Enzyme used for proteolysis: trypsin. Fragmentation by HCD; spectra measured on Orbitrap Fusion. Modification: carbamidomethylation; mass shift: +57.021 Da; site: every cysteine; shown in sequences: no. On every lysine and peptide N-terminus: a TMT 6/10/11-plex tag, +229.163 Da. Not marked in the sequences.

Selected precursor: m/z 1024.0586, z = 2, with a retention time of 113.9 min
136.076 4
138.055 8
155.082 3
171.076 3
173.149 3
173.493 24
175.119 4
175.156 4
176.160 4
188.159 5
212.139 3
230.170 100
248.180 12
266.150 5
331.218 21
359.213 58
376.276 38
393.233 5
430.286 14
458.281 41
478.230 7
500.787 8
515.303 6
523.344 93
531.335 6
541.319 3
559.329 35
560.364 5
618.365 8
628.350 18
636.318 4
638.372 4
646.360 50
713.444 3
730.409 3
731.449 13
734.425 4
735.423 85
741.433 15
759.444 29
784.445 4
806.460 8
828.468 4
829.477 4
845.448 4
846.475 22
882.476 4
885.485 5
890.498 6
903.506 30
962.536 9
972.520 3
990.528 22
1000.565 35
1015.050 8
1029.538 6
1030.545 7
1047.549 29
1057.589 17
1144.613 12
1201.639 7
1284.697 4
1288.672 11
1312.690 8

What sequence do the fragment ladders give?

The neutral mass of the precursor (m/z 1024.0586, 2+) is 2046.103 Da.

Start at 19.018 (water plus a proton) and follow the y series from the C-terminus:
y1 376.276: +357.258 = K(+229.16)
y2 523.344: +147.068 = F
y3 638.372: +115.028 = D
y4 735.423: +97.051 = P
y5 806.460: +71.037 = A
y7 1000.565: +194.105 = maybe P + P
y8 1057.589: +57.024 = G
y10 1201.639: +144.050 = a gap that fits G + S (order open)
y11 1288.672: +87.033 = S
Going from the last y ion to the whole peptide (MH+): 758.44 = a stretch that the mass alone does not identify

b ions, from the N-terminus, starting at a proton (1.007):
b1 359.213: +358.206 = E with the terminal +229.16
b2 458.281: +99.068 = V
b3 559.329: +101.048 = T
b4 646.360: +87.031 = S
b5 759.444: +113.084 = L/I
b6 846.475: +87.031 = S
b7 903.506: +57.031 = G
b8 990.528: +87.022 = S
b9 1047.549: +57.021 = G
b10 1144.613: +97.064 = P
b12 1312.690: +168.077 = a gap that fits A + P (order open)

Across the two ladders, b 1144.613 to the complement of y 806.460: 97.04 = P

Assigned peptide EVTSISGSGPPAPDFK, theoretical mass 2046.104 Da. The steps do not tell L from I, so the letters chosen there are not shown by the ladders.

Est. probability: 99%
What each peak is:
m/z 376.276: y1 +K
m/z 523.344: y2 +F
m/z 638.372: y3 +D
m/z 735.423: y4 +P
m/z 806.460: y5 +A
m/z 1000.565: y7 +PP
m/z 1057.589: y8 +G
m/z 1201.639: y10 +GS
m/z 1288.672: y11 +S
m/z 359.213: b1 +E
m/z 458.281: b2 +V
m/z 559.329: b3 +T
m/z 646.360: b4 +S
m/z 759.444: b5 +I
m/z 846.475: b6 +S
m/z 903.506: b7 +G
m/z 990.528: b8 +S
m/z 1047.549: b9 +G
m/z 1144.613: b10 +P
m/z 1312.690: b12 +PA
m/z 541.319: b3-H2O
m/z 628.350: b4-H2O
m/z 741.433: b5-H2O
m/z 828.468: b6-H2O
m/z 885.485: b7-H2O
m/z 972.520: b8-H2O
m/z 1029.538: b9-H2O
m/z 331.218: a1
m/z 430.286: a2
m/z 531.335: a3
m/z 618.365: a4
m/z 731.449: a5
m/z 962.536: a8
m/z 1284.697: a12
m/z 1015.050: p-H2O^2
m/z 155.082: int. GP
m/z 266.150: int. PPA
m/z 478.230: int. PPAPD
m/z 230.170: whole tag
m/z 829.477: b6-H2O isotope
m/z 1030.545: b9-H2O isotope